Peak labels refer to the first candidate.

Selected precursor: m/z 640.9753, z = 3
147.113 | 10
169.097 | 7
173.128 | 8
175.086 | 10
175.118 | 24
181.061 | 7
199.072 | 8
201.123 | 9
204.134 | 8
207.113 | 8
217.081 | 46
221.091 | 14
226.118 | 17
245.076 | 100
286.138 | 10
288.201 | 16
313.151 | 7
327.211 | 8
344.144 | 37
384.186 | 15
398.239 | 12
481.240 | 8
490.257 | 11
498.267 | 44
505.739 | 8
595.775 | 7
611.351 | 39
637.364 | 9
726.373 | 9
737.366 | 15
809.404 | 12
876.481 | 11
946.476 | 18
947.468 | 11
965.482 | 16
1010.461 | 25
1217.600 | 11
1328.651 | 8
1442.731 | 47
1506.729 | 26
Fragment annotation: y1 +R 175.12, y4 +PPE 498.27, y5 +L 611.35, y6 +D 726.37, y8 +HM[Oxidation] 1010.46, y8++ 505.74, y13 1506.73, b2 +DE 245.08, b3 +V 344.14, y3-NH3 384.19, y4-NH3 481.24, y8-CH4SO 946.48, y13-CH4SO 1442.73, a2 217.08, int(AP) 169.10, int(PQ) 226.12, int(PQS) 313.15
Leading candidate: DEVAPQSAIHM[Oxidation]DLPPER 99%
Formula: C81H129N23O29S; Monoisotopic mass: 1919.9047 Da; Mass error: -0.3 ppm; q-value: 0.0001; Source protein: Protein AHNAK2 (AHNAK2, Q8IVF2); Position in protein: 4993-5009; Measured neutral mass: 1919.904 Da; Residues the ladder does not order: D1-E2, P5-I9, H10-M11, P14-E16

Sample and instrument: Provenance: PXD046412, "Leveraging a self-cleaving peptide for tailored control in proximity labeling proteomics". Derived from Homo sapiens. Experimental condition: material: cells; extract: streptavidin pull-down of biotinylated proteins. Enzyme used for proteolysis: trypsin. Run on Q Exactive HF. Peaks come from MaxQuant's processed lists, in which most multiply charged fragments are given as 1+.